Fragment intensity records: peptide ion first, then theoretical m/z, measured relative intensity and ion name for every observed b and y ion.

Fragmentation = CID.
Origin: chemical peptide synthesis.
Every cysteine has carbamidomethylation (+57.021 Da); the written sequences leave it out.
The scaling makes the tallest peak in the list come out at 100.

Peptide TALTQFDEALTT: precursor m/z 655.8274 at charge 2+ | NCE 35
221.113, 18.3 y2
286.176, 11.2 b3
334.197, 5.0 y3
387.224, 13.9 b4
405.234, 5.6 y4
515.282, 20.0 b5
534.277, 6.7 y5
649.304, 0.2 y6
662.351, 8.9 b6
777.378, 9.5 b7
796.372, 20.6 y7
906.420, 25.4 b8
924.431, 8.3 y8
977.457, 27.8 b9
1025.479, 14.4 y9
1090.542, 100.0 b10
1138.563, 1.5 y10
1191.589, 13.3 b11
1209.600, 0.1 y11

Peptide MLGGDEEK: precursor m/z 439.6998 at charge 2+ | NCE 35
147.113, 0.3 y1
245.132, 24.0 b2
276.155, 2.2 y2
289.127, 0.1 y5^2+
302.153, 1.7 b3
317.638, 0.1 y6^2+
359.175, 0.3 b4
374.180, 2.0 y7^2+
405.198, 1.0 y3
474.202, 0.9 b5
520.225, 0.5 y4
577.246, 2.8 y5
603.244, 1.4 b6
634.268, 100.0 y6
732.287, 0.5 b7
747.352, 16.9 y7

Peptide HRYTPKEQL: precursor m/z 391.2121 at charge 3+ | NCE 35
132.102, 26.9 y1
147.587, 5.1 b2^2+
229.119, 10.3 b3^2+
259.153, 3.4 y4^2+
260.160, 5.5 y2
279.643, 67.1 b4^2+
294.167, 15.8 b2
307.679, 17.7 y5^2+
328.169, 8.5 b5^2+
358.203, 2.2 y6^2+
392.217, 3.1 b6^2+
439.735, 1.8 y7^2+
456.738, 73.4 b7^2+
457.231, 73.4 b3
517.298, 9.3 y4
517.785, 9.3 y8^2+
520.767, 100.0 b8^2+
558.278, 25.3 b4
614.351, 34.9 y5
655.331, 1.5 b5
715.398, 1.8 y6
783.426, 2.6 b6
878.462, 1.1 y7
912.469, 1.3 b7

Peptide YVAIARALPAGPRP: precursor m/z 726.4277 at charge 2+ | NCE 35
263.139, 11.6 b2
272.172, 0.7 y2
334.176, 16.9 b3
354.214, 0.5 y7^2+
369.224, 3.4 y3
373.221, 0.1 b7^2+
426.246, 6.0 y4
447.260, 1.8 b4
467.783, 2.9 y9^2+
478.290, 0.9 b9^2+
497.283, 4.6 y5
518.297, 2.1 b5
542.319, 1.6 b11^2+
559.843, 4.1 y11^2+
594.336, 51.1 y6
595.362, 25.7 y12^2+
644.896, 4.8 y13^2+
668.896, 100.0 b13^2+
674.398, 23.2 b6
707.420, 16.6 y7
745.436, 9.0 b7
778.457, 33.3 y8
858.520, 47.8 b8
934.558, 1.1 y9
955.572, 1.7 b9
1005.595, 2.0 y10
1026.609, 17.1 b10
1083.631, 16.6 b11
1118.679, 0.5 y11
1180.684, 2.0 b12
1189.716, 1.1 y12
1336.785, 0.2 b13

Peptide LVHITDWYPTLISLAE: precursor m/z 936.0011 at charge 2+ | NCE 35
332.182, 4.0 y3
350.219, 2.6 b3
419.214, 19.9 y4
463.303, 2.4 b4
532.298, 16.6 y5
563.290, 0.6 b9^2+
564.350, 2.4 b5
645.382, 5.1 y6
670.356, 6.0 b11^2+
679.377, 7.9 b6
726.898, 10.2 b12^2+
746.429, 4.0 y7
770.414, 21.8 b13^2+
826.956, 39.2 b14^2+
843.482, 86.9 y8
862.475, 98.4 b15^2+
865.457, 28.5 b7
879.459, 2.3 y15^2+
1006.546, 28.1 y9
1028.520, 100.0 b8
1125.573, 1.4 b9
1192.625, 4.1 y10
1226.620, 5.9 b10
1307.652, 1.4 y11
1339.704, 27.6 b11
1408.699, 3.7 y12
1452.789, 66.4 b12
1521.784, 3.1 y13
1539.821, 10.7 b13
1652.905, 2.7 b14
1757.911, 0.2 y15

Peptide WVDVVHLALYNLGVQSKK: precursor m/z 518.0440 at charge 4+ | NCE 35
147.113, 0.2 y1
164.104, 0.1 y4^3+
197.127, 0.4 y5^3+
216.134, 1.1 y6^3+
245.653, 1.1 y4^2+
275.208, 0.3 y2
286.155, 10.9 b2
291.843, 0.1 y8^3+
295.187, 1.3 y5^2+
323.698, 5.6 y6^2+
346.198, 1.6 y9^3+
362.240, 2.8 y3
368.692, 3.7 b6^2+
380.240, 3.5 y7^2+
383.892, 4.7 y10^3+
401.182, 1.5 b3
425.235, 1.2 b7^2+
437.261, 1.7 y8^2+
445.266, 2.4 y12^3+
460.753, 1.0 b8^2+
490.298, 9.6 y4
490.952, 20.9 y13^3+
500.250, 1.9 b4
518.793, 0.4 y9^2+
523.975, 8.8 y14^3+
556.998, 32.8 y15^3+
575.335, 8.1 y10^2+
589.367, 8.9 y5
598.827, 2.4 b10^2+
599.319, 1.5 b5
610.854, 25.2 y11^2+
628.363, 100.0 y17^3+
646.388, 29.6 y6
655.848, 4.1 b11^2+
667.396, 28.0 y12^2+
712.390, 1.1 b12^2+
735.925, 11.8 y13^2+
736.378, 11.8 b6
740.901, 1.9 b13^2+
759.472, 2.5 y7
785.459, 5.0 y14^2+
790.435, 1.2 b14^2+
834.993, 1.9 y15^2+
849.462, 0.2 b7
873.515, 1.0 y8
892.507, 1.3 y16^2+
897.981, 1.2 b16^2+
920.499, 0.2 b8
1033.583, 0.3 b9
1036.579, 0.3 y9
1149.663, 0.1 y10
1196.646, 0.3 b10
1220.700, 0.1 y11
1423.773, 0.1 b12
1480.795, 0.1 b13

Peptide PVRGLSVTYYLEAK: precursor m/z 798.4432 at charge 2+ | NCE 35
347.193, 9.8 y3
353.230, 12.2 b3
355.221, 1.5 b7^2+
405.745, 4.6 b8^2+
410.251, 2.5 b4
444.229, 0.2 y7^2+
460.277, 12.2 y4
487.277, 16.9 b9^2+
493.763, 1.7 y8^2+
523.335, 13.9 b5
537.279, 5.9 y9^2+
568.809, 27.9 b10^2+
610.367, 10.0 b6
622.332, 3.4 y11^2+
623.340, 24.4 y5
625.351, 8.9 b11^2+
689.872, 26.8 b12^2+
700.383, 11.3 y12^2+
709.436, 27.7 b7
725.390, 18.1 b13^2+
749.917, 6.0 y13^2+
786.403, 13.1 y6
810.483, 14.8 b8
887.451, 18.9 y7
973.547, 63.2 b9
986.519, 2.8 y8
1073.551, 8.0 y9
1136.610, 75.0 b10
1186.635, 4.3 y10
1243.657, 19.6 y11
1249.694, 56.9 b11
1378.737, 100.0 b12
1399.758, 1.8 y12
1449.774, 42.7 b13
1498.826, 0.5 y13

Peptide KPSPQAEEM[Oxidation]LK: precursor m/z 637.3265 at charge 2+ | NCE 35
226.155, 55.1 b2
260.197, 13.1 y2
305.171, 0.2 b6^2+
313.187, 7.8 b3
333.162, 0.3 y5^2+
368.681, 0.2 y6^2+
407.232, 17.9 y3
410.240, 3.1 b4
432.710, 0.6 y7^2+
434.214, 1.4 b8^2+
481.237, 95.2 y8^2+
507.732, 9.3 b9^2+
524.753, 23.7 y9^2+
536.275, 34.8 y4
538.298, 5.3 b5
564.274, 12.5 b10^2+
573.279, 83.8 y10^2+
609.336, 7.5 b6
665.317, 10.9 y5
736.355, 21.6 y6
738.378, 30.6 b7
864.413, 6.8 y7
867.421, 25.7 b8
961.466, 100.0 y8
1014.456, 18.6 b9
1048.498, 90.4 y9
1127.540, 30.8 b10
1145.551, 54.1 y10

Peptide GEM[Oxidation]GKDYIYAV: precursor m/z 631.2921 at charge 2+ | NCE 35
187.071, 0.4 b2
189.123, 4.2 y2
334.107, 2.2 b3
352.187, 13.6 y3
391.128, 0.7 b4
399.160, 0.5 b7^2+
455.702, 0.5 b8^2+
465.271, 2.4 y4
519.223, 5.1 b5
537.234, 24.3 b9^2+
538.260, 6.2 y9^2+
572.753, 100.0 b10^2+
634.250, 0.1 b6
743.361, 0.7 y6
797.313, 4.1 b7
871.456, 0.5 y7
910.398, 35.0 b8
928.477, 2.4 y8
1073.461, 26.6 b9
1075.513, 1.0 y9
1144.498, 3.1 b10

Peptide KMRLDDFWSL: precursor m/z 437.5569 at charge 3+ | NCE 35
132.102, 3.7 y1
219.134, 5.3 y2
260.143, 0.1 b2
265.168, 0.1 b4^2+
322.681, 0.2 b5^2+
380.195, 0.7 b6^2+
405.213, 0.8 y3
416.244, 1.3 b3
453.729, 1.2 b7^2+
526.264, 3.8 y8^2+
529.328, 0.1 b4
546.768, 18.6 b8^2+
552.282, 0.1 y4
590.284, 100.0 b9^2+
644.355, 0.1 b5
667.309, 0.1 y5
759.382, 0.2 b6
906.450, 0.1 b7
1051.521, 0.1 y8

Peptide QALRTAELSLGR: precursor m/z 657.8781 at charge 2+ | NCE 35
200.103, 0.8 b2
232.140, 4.3 y2
313.187, 4.7 b3
321.190, 0.5 b6^2+
345.224, 5.6 y3
373.214, 2.5 y7^2+
385.711, 0.9 b7^2+
423.738, 1.8 y8^2+
432.257, 18.0 y4
442.253, 3.5 b8^2+
469.288, 10.4 b4
485.769, 3.0 b9^2+
501.788, 6.1 y9^2+
542.311, 4.5 b10^2+
545.341, 100.0 y5
558.330, 10.8 y10^2+
570.336, 6.5 b5
593.849, 8.2 y11^2+
641.373, 35.1 b6
674.383, 14.7 y6
745.420, 27.0 y7
770.416, 71.0 b7
846.468, 51.4 y8
883.500, 16.2 b8
970.532, 14.2 b9
1002.569, 1.2 y9
1083.616, 13.8 b10
1115.653, 0.7 y10
1140.637, 24.5 b11
1186.690, 1.3 y11

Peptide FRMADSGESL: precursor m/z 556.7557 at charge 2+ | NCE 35
219.134, 33.9 y2
304.177, 8.7 b2
311.144, 1.6 b5^2+
348.177, 1.6 y3
354.660, 0.7 b6^2+
383.171, 1.3 b7^2+
405.198, 2.1 y4
435.217, 2.7 b3
447.692, 8.9 b8^2+
491.208, 100.0 b9^2+
492.230, 7.1 y5
506.254, 11.1 b4
607.257, 4.8 y6
621.281, 21.2 b5
678.294, 3.2 y7
708.313, 10.9 b6
765.335, 7.1 b7
809.335, 7.9 y8
894.377, 82.1 b8
965.436, 0.4 y9
981.409, 20.3 b9

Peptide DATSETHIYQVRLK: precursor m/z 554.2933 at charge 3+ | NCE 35
187.071, 4.8 b2
258.187, 0.2 y4^2+
260.197, 0.7 y2
288.119, 2.8 b3
322.216, 0.2 y5^2+
371.654, 0.3 b7^2+
375.151, 0.1 b4
403.748, 1.3 y6^2+
416.298, 1.0 y3
428.196, 0.1 b8^2+
460.290, 1.6 y7^2+
504.194, 1.2 b5
515.366, 2.7 y4
528.819, 2.8 y8^2+
573.757, 0.2 b10^2+
579.343, 9.2 y9^2+
605.241, 0.2 b6
623.291, 0.7 b11^2+
643.864, 8.4 y10^2+
687.380, 29.1 y11^2+
701.341, 0.5 b12^2+
737.904, 100.0 y12^2+
742.300, 0.5 b7
757.884, 1.7 b13^2+
773.423, 0.4 y13^2+
806.488, 1.6 y6
855.384, 0.7 b8
919.572, 0.4 y7
1018.448, 0.1 b9
1056.631, 0.1 y8
1146.506, 0.1 b10